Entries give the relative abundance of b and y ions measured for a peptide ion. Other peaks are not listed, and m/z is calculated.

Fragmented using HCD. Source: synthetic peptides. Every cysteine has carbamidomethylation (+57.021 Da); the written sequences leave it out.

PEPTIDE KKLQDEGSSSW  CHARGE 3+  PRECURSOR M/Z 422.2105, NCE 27
129.102 80 b2++
205.097 999 y1+
257.197 20 b2+
292.129 210 y2+
307.187 20 b5++
370.281 20 b3+
371.708 10 b6++
400.219 30 b7++
443.735 80 b8++
487.251 110 b9++
498.340 30 b4+
530.767 130 b10++
613.367 40 b5+
742.409 30 b6+
799.431 30 b7+
886.463 50 b8+
973.495 30 b9+

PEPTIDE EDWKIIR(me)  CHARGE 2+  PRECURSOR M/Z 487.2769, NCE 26
189.135 130 y1+
245.077 60 b2+
272.202 30 y4++
302.219 210 y2+
365.242 999 y5++
415.303 519 y3+
422.756 200 y6++
431.156 30 b3+
543.398 330 y4+
672.335 30 b5+
729.477 130 y5+
844.504 20 y6+

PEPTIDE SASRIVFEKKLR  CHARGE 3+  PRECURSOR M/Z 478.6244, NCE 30
159.076 220 b2+
175.119 240 y1+
201.608 50 b4++
208.653 50 y3++
258.150 100 b5++
272.700 519 y4++
288.203 280 y2+
307.685 140 b6++
337.221 70 y5++
402.210 140 b4+
410.756 300 y6++
416.298 999 y3+
460.290 60 y7++
515.294 440 b5+
516.832 50 y8++
544.393 729 y4+
573.835 120 b10++
614.362 669 b6+
630.377 230 b11++
638.398 869 y10++
673.436 539 y5+
673.917 260 y11++
761.430 380 b7+
820.504 300 y6+
890.473 609 b8+
1018.568 90 b9+

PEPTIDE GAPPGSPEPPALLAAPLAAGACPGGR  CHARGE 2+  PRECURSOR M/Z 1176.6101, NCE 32
175.119 20 y1+
226.119 30 b3+
386.215 70 y4+
467.225 100 b6+
546.245 30 y5+
617.282 10 y6+
674.304 50 y7+
693.320 70 b8+
745.341 50 y8+
816.378 40 y9+
830.454 450 y18++
943.501 60 y20++
1026.515 290 y11+
1064.054 40 y23++
1071.547 10 b12+
1097.552 130 y12+
1112.581 999 y24++
1168.589 140 y13+
1255.668 10 b14+
1281.673 90 y14+
1326.705 10 b15+
1394.757 50 y15+
1465.794 10 y16+
1562.847 60 y17+
1659.900 240 y18+
1788.943 10 y19+
1885.995 80 y20+

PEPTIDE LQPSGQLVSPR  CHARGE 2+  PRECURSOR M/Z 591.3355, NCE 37
175.119 20 y1+
242.150 130 b2+
272.172 40 y2+
359.204 80 y3+
458.272 70 y4+
470.764 90 y9++
483.256 40 b5+
571.356 80 y5+
699.415 30 y6+
756.436 130 y7+
843.468 220 y8+
910.499 20 b9+
940.521 999 y9+

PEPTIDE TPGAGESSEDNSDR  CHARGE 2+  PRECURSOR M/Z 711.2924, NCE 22
175.119 150 y1+
199.108 150 b2+
256.129 90 b3+
327.166 370 b4+
377.178 20 y3+
384.188 70 b5+
491.221 190 y4+
513.230 220 b6+
548.213 20 y10++
600.262 100 b7+
606.248 120 y5+
612.242 509 y12++
660.769 999 y13++
687.294 20 b8+
735.290 90 y6+
816.337 70 b9+
822.322 150 y7+
909.354 380 y8+
931.364 170 b10+
1038.397 100 y9+
1095.418 460 y10+
1166.456 60 y11+
1223.477 210 y12+
1247.466 100 b13+

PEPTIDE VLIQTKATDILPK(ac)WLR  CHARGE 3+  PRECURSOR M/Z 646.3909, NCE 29
175.119 30 y1+
213.160 160 b2+
288.203 20 y2+
326.244 20 b3+
371.224 350 y5++
427.766 50 y6++
428.269 30 b8++
474.282 50 y3+
485.782 80 b9++
542.324 30 b10++
555.350 20 b5+
644.388 50 y4+
691.911 20 y11++
741.441 999 y5+
742.435 430 y12++
754.482 10 b7+
806.464 20 y13++
854.525 120 y6+
855.530 60 b8+
863.007 110 y14++
919.549 20 y15++
967.609 30 y7+
970.557 180 b9+
1082.636 20 y8+
1083.641 150 b10+
1183.683 20 y9+
1196.725 20 b11+
1254.720 30 y10+

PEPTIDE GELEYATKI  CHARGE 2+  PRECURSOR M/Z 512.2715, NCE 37
132.102 140 y1+
187.071 999 b2+
260.197 669 y2+
298.176 20 y5++
300.155 230 b3+
361.245 420 y3+
432.282 320 y4+
595.345 559 y5+
724.388 320 y6+
837.472 190 y7+

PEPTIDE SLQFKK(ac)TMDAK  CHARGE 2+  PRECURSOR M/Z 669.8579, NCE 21
147.113 130 y1+
201.123 140 b2+
218.150 999 y2+
329.182 190 b3+
333.177 110 y3+
464.217 30 y4+
476.250 100 b4+
505.771 50 y8++
561.287 240 b9++
565.265 100 y5+
569.800 509 y9++
596.805 30 b10++
626.342 40 y10++
735.371 330 y6+
774.451 110 b6+
863.466 190 y7+
875.499 50 b7+
1006.539 60 b8+
1010.534 320 y8+
1121.566 949 b9+
1138.593 140 y9+
1192.603 190 b10+

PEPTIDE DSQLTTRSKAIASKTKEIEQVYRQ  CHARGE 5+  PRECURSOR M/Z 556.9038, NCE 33
147.076 639 y1+
203.066 260 b2+
233.624 40 y3++
283.158 40 y4++
303.178 170 y2+
331.125 100 b3+
347.188 30 y5++
444.209 30 b4+
466.241 999 y3+
468.251 50 y7++
503.607 20 y12+++
509.270 20 b9++
527.286 80 y13+++
530.293 20 b15+++
532.772 30 y8++
544.788 60 b10++
564.981 30 y14+++
565.309 599 y4+
596.820 40 y9++
601.330 40 b11++
616.006 20 b17+++
636.849 220 b12++
647.344 110 y10++
653.701 40 b18+++
660.369 40 y17+++
693.368 300 y5+
711.391 60 y11++
712.403 50 y18+++
739.401 70 b20+++
754.907 110 y12++
779.768 90 y20+++
790.426 130 y13++
817.462 40 y21+++
822.410 120 y6+
846.968 40 y14++
935.495 40 y7+
1064.537 30 y8+

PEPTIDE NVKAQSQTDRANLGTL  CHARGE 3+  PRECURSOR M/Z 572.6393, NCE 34
132.102 999 y1+
214.119 450 b2+
233.150 579 y2+
290.171 40 y3+
314.674 10 b6++
342.214 60 b3+
413.251 280 b4+
429.227 20 b8++
541.309 130 b5+
564.791 50 b10++
600.310 150 b11++
628.341 60 b6+
657.331 859 b12++
713.873 110 b13++
742.384 210 b14++
751.900 20 y14++
792.908 70 b15++
859.463 60 y8+
960.511 100 y9+
1088.569 20 y10+
1128.576 40 b10+
1199.613 60 b11+
1313.656 20 b12+

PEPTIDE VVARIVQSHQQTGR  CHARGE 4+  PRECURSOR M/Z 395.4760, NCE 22
199.144 40 b2+
460.920 999 y12+++
461.247 639 y4+
471.231 20 y8++
493.943 659 y13+++
589.305 30 y5+